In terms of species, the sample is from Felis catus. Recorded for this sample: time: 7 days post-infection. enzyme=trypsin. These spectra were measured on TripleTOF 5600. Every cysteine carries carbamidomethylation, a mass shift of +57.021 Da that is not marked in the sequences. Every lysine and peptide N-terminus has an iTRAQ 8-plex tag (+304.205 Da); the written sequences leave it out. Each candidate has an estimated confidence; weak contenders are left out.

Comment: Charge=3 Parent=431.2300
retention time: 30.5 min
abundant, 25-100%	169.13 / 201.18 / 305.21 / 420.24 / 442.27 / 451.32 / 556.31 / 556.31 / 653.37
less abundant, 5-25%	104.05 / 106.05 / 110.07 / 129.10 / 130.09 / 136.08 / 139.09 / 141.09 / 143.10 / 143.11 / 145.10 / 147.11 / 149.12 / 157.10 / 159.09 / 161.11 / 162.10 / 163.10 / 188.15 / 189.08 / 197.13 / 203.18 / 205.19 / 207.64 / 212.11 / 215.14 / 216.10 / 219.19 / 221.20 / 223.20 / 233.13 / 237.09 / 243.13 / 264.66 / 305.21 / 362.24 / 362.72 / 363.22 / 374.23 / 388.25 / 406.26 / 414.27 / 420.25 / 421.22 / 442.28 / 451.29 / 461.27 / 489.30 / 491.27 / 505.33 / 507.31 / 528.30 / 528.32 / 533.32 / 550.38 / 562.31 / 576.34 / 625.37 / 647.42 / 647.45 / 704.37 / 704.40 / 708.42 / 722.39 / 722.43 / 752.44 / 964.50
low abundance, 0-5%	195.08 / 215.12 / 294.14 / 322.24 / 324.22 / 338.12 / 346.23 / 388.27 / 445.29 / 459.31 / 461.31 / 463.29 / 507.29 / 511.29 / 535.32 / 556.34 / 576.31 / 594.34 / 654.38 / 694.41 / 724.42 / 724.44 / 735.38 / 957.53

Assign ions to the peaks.
mz,ion
106.05,y1
237.09,y2
442.27,b1
556.31,b2
653.37,b3
752.44,b4
528.30,b7^2
414.27,a1
528.32,a2
625.37,a3
724.44,a4
104.05,immonium M
110.07,immonium H
305.21,cleaved tag
654.38,b3 13C

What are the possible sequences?
HNPVFGVMS
Confidence: 95%

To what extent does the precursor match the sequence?
The calculated m/z is 431.2305, so the error is -1.2 ppm.

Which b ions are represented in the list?
b1, b2, b3, b4 and b7.

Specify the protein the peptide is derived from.
Actin related protein 3 (ACTR3, A0ABI7YX96), residues 580 to 588 (not unique: other genes encoding it, 2).

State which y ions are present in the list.
y1 and y2.